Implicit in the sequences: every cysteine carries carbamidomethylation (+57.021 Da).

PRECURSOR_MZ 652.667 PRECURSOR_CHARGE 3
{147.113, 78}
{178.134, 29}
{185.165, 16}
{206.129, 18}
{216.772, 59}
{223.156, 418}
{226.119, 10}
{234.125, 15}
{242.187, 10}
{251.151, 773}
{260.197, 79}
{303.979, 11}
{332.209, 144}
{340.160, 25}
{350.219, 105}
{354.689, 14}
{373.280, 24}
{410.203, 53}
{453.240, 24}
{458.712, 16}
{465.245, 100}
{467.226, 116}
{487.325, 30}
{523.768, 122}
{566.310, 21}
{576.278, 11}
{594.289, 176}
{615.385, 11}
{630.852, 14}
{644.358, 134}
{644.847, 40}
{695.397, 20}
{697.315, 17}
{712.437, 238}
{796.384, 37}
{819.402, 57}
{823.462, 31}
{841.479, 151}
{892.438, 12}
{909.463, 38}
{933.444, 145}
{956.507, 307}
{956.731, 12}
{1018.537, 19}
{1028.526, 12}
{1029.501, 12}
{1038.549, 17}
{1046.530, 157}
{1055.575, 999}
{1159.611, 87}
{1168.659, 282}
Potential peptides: {"(pyro)-QDTQRALHLLEDYRSK": "fairly confident, 90%"}
Calculated monoisotopic mass: 1954.9861 Da
Backbone bonds with an ion: 5 of 15
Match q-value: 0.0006
Protein's organism: Bos taurus
Observed mass: 1954.979 Da
Labelled peaks: [(147.113, "y1"), (458.712, "b8-NH3^2+"), (467.226, "b8^2+"), (523.768, "b9^2+"), (796.384, "b7"), (892.438, "y7-H2O"), (933.444, "b8"), (1018.537, "a9"), (1028.526, "b9-H2O"), (1029.501, "b9-NH3"), (1046.530, "b9"), (1159.611, "b10")]

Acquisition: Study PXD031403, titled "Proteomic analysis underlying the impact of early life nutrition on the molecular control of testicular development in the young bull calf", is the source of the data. Organism of origin: Bos taurus. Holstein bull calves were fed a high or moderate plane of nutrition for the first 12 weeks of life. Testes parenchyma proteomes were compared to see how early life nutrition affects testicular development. The sample: material: testes parenchyma. The proteins had been digested by trypsin. Spectra were acquired by HCD fragmentation; the instrument was Q Exactive.